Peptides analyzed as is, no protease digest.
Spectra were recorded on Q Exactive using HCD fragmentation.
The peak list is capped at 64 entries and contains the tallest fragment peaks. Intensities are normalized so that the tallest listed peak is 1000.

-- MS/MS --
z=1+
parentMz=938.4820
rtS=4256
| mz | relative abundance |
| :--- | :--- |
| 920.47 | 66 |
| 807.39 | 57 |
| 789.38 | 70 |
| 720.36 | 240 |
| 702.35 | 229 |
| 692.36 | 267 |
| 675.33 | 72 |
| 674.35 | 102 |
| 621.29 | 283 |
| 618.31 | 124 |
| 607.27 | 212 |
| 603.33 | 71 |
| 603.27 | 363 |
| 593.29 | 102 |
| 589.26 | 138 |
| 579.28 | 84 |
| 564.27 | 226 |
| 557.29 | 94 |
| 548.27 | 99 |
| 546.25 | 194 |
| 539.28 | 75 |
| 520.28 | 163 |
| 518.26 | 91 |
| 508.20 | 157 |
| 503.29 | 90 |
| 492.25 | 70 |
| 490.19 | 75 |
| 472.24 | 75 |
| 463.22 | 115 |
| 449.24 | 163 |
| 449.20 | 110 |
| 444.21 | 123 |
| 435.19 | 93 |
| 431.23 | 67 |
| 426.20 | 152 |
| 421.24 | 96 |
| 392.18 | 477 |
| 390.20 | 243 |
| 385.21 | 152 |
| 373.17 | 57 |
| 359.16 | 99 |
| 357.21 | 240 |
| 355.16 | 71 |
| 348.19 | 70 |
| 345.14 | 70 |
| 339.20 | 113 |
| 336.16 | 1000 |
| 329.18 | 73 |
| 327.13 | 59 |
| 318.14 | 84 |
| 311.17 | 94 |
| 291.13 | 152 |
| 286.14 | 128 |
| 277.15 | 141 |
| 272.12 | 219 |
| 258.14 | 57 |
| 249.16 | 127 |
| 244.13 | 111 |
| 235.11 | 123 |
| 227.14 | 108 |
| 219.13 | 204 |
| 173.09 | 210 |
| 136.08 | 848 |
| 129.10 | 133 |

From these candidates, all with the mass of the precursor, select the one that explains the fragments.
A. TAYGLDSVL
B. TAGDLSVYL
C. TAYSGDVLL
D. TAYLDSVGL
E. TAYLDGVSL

Choice E, TAYLDGVSL. How many b and y ions match? 5 for A, 3 for B, 4 for C, 6 for D and 9 for E.

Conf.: secure, 99%
Fragment ions: immonium Y 136.08, b2 173.09, y2 219.13, AY internal 235.11, GVS internal 244.13, YL-CO internal 249.16, DGV internal 272.12, YL internal 277.15, LDG internal 286.14, b3 336.16, AYL internal 348.19, y4-H2O 357.21, DGVS internal 359.16, LDGV internal 385.21, YLD internal 392.18, a4 421.24, b4-H2O 431.23, YLDG internal 449.20, b4 449.24, AYLD internal 463.22, y5-H2O 472.24, b5-H2O 546.25, b5 564.27, a6 593.29, b6-H2O 603.27, y6 603.33, b6 621.29, a7 692.36, b7-H2O 702.35, b7 720.36, b8-H2O 789.38, b8 807.39, prec-H2O 920.47